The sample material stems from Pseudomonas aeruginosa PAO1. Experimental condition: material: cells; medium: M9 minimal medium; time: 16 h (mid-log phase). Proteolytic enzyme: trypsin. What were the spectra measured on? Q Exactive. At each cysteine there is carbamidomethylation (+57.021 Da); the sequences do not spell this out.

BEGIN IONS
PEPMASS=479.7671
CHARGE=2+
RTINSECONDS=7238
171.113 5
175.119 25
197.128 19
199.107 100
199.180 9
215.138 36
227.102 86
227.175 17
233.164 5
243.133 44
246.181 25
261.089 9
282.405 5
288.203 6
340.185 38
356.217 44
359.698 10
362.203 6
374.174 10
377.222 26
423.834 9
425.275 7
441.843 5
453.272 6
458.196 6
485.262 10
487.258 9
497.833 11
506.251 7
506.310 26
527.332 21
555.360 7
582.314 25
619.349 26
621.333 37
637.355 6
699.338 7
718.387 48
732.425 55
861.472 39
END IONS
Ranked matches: {"PELLEMVK": "99%"}
PTMs: none
Calculated monoisotopic mass: 957.5205 Da
Precursor mass error: -0.9 ppm
Intensity explained: 70%
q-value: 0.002
Organism: Pseudomonas aeruginosa
Annotated peaks:
ion	m/z
a(2)	199.107
b(2)	227.102
y(6)	732.425
internal-EL	243.133
internal-ELL	356.217
y(7)	861.472
b(3)	340.185
internal-EL-28	215.138
y(5)	619.349
y(3)	377.222
b(5)	582.314
y(2)	246.181
internal-LL	227.175
internal-ELLE	485.262
internal-LEM	374.174
internal-LL-28	199.180
internal-EM	261.089
internal-LLEM	487.258
a(4)	425.275
b(4)	453.272